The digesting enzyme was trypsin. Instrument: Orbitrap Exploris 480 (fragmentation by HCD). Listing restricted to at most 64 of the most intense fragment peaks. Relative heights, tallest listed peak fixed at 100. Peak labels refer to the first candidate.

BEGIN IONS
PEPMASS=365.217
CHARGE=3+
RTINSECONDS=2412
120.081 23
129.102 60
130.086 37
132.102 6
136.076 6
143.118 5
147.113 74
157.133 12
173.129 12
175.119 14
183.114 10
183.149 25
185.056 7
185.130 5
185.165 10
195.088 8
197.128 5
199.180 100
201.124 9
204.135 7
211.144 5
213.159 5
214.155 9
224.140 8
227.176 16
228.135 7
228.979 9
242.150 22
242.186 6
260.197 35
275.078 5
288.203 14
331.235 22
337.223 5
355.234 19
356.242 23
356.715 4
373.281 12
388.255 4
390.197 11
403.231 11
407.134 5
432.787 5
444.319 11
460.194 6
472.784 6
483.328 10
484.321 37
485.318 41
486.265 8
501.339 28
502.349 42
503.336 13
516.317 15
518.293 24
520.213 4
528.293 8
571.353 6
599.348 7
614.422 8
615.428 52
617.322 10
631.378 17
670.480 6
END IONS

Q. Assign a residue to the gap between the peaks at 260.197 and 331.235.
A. Observed 71.038, residue mass 71.037, matched to alanine (A).

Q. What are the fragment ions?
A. 147.113: y(1), 260.197: y(2), 331.235: y(3), 444.319: y(4), 670.480: y(6), 432.787: y(8)++, 129.102: y(1)-H2O, 130.086: y(1)-NH3, 242.186: y(2)-H2O, 407.134: b(4)-NH3, 520.213: b(5)-NH3

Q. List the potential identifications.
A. {"DNGHLLLAIK": 0.99}